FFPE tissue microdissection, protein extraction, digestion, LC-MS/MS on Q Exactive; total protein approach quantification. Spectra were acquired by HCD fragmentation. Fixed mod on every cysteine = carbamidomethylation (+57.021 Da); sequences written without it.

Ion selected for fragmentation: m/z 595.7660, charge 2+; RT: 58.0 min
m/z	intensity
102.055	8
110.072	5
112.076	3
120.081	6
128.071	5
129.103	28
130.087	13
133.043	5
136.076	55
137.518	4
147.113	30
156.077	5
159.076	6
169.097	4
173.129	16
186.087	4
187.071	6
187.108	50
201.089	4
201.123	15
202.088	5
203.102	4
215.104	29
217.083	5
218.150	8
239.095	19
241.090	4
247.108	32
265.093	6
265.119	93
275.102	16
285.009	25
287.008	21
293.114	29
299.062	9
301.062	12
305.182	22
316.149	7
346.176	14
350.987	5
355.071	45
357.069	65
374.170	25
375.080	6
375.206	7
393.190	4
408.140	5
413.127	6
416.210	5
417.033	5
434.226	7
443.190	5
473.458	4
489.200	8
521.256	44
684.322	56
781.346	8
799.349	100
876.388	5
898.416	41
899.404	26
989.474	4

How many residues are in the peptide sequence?
10 residues.

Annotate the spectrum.
799.349 -> y(7) | 265.119 -> a(2) | 684.322 -> y(6) | 136.076 -> imm Y | 187.108 -> internal VD-28 | 521.256 -> y(5) | 898.416 -> y(8) | 147.113 -> y(1) | 293.114 -> b(2) | 215.104 -> internal VD | 129.103 -> y(1)-18 | 374.170 -> b(3)-18 | 305.182 -> y(3) | 275.102 -> b(2)-18 | 201.123 -> y(2)-17 | 130.087 -> y(1)-17 | 489.200 -> b(4)-18 | 218.150 -> y(2) | 102.055 -> a(1) | 434.226 -> y(4) | 159.076 -> internal SA | 217.083 -> internal SE

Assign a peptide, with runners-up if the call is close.
#1 EYVDYSESAK (0.99)

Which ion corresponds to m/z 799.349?
The peak at m/z 799.349 belongs to y(7), i.e. the last 7 residues (DYSESAK), charge 1+.